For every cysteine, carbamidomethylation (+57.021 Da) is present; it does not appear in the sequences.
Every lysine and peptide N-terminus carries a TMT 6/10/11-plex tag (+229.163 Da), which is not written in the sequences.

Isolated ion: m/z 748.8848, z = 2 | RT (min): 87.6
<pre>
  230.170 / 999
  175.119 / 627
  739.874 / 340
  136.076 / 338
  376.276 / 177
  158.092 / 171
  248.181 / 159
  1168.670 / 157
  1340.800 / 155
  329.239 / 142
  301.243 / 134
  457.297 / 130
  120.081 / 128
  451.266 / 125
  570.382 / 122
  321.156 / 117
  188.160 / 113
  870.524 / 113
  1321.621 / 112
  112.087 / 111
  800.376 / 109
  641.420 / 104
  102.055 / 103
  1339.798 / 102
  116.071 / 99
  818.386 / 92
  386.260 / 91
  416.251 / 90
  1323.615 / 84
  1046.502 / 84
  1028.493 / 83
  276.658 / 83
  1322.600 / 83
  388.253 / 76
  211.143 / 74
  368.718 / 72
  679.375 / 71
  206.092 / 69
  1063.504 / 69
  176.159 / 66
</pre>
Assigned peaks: none made
Hits: unknown
Measured neutral mass: 1495.755 Da

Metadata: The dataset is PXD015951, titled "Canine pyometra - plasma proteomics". The sample under study is from Canis lupus familiaris. Enzyme used for proteolysis: trypsin. Measurements were performed with Q Exactive Plus as the instrument.